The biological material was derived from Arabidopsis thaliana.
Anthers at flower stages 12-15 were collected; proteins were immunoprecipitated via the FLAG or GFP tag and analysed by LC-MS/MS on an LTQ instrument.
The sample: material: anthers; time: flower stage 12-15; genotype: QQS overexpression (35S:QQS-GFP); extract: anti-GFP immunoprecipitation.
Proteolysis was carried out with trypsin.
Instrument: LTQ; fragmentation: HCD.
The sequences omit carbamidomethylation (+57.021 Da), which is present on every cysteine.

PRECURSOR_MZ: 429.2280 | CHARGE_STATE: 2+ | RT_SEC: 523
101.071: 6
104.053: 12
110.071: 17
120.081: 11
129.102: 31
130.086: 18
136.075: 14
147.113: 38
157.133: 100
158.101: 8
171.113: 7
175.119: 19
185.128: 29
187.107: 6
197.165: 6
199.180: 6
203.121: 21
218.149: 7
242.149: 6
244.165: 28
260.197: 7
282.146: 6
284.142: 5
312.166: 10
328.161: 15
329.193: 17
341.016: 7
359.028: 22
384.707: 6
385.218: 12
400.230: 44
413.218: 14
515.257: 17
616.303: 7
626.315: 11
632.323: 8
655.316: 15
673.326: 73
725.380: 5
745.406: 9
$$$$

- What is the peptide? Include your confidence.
  ALGTDAPGR (firm)

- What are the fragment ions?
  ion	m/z
y1	175.119
y3	329.193
y4	400.230
y5	515.257
y6	616.303
y7	673.326
b2	185.128
b3	242.149
b7	626.315
y3-NH3	312.166
y7-H2O	655.316
y7-H2O(2+)	328.161
y8-H2O(2+)	384.707
a2	157.133
LG internal	171.113

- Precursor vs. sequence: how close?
  +1.4 ppm, based on a calculated m/z of 429.2274.

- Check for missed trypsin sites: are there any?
  The peptide contains none.

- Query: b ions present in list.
  b2, b3 and b7.